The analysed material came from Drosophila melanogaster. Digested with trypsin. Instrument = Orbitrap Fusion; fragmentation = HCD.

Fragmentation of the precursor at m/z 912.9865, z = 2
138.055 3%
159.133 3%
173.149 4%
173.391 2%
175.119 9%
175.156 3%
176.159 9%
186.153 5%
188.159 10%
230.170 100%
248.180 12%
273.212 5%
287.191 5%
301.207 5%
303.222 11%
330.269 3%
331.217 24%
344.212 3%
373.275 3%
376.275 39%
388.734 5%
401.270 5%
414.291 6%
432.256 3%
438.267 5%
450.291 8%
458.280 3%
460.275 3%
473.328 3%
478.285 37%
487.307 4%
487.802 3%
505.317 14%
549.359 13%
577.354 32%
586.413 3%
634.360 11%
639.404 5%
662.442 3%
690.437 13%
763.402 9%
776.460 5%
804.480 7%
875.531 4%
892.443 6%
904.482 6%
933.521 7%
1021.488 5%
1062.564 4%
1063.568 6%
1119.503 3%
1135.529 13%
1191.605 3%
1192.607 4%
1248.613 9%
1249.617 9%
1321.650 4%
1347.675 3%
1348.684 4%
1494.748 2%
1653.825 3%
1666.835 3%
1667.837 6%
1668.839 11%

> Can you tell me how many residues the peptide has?
11 residues in total.

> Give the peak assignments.
376.275,y1
505.317,y2
634.360,y3
763.402,y4
892.443,y5
1021.488,y6
1135.529,y7
1248.613,y8
1347.675,y9
1494.748,y10
331.217,b1
478.285,b2
577.354,b3
690.437,b4
804.480,b5
933.521,b6
1062.564,b7
1191.605,b8
487.307,y2-H2O
460.275,b2-H2O
303.222,a1
450.291,a2
549.359,a3
662.442,a4
230.170,intact tag
1192.607,b8+i
1249.617,y8+i
1348.684,y9+i

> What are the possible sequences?
[+229.1629]-TFVINEEEEEK[+229.1629]
P(correct): 99%

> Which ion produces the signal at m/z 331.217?
Assignment for m/z 331.217: b1, i.e. the first residue (T), charge 1+.

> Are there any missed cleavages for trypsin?
None were missed.

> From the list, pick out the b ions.
b1, b2, b3, b4, b5, b6, b7 and b8.